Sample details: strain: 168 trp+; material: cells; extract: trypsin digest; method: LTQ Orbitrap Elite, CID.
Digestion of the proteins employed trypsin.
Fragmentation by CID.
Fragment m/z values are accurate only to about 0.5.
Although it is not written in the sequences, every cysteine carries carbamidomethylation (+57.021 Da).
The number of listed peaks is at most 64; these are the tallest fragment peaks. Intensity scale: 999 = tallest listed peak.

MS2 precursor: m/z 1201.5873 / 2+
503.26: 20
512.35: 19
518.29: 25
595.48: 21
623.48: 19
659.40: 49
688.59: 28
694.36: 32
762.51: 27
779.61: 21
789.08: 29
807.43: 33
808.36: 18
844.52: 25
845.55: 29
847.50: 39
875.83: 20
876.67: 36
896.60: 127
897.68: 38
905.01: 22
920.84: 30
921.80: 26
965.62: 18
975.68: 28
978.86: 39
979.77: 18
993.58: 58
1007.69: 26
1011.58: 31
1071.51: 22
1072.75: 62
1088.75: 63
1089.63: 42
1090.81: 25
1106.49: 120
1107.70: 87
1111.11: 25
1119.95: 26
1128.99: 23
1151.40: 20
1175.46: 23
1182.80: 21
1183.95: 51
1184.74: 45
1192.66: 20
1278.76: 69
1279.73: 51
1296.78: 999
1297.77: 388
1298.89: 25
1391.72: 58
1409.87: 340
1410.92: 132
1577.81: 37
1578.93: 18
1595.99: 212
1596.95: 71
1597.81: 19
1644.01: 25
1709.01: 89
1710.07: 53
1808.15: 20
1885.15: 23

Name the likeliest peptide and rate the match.
* MQGYDVLWLPGMDHAGIATQAK, 0.99

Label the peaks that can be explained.
518.29,y5
595.48,b5
688.59,y7
694.36,b6
779.61,a7
807.43,b7
808.36,b7 13C
896.60,y9
897.68,y9 13C
965.62,a8
975.68,b8-H2O
1011.58,y10
1088.75,b9-H2O
1106.49,b9
1192.66,p-H2O^2
1278.76,y13-H2O
1296.78,y13
1297.77,y13 13C
1391.72,b12
1409.87,y14
1410.92,y14 13C
1577.81,y15-H2O
1595.99,y15
1596.95,y15 13C
1709.01,y16
1710.07,y16 13C

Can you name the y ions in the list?
y5, y7, y9, y10, y13, y14, y15 and y16.

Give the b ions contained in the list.
b5, b6, b7, b9 and b12.

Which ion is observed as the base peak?
At m/z 1296.78: y13, corresponding to the last 13 residues (PGMDHAGIATQAK), charge 1+.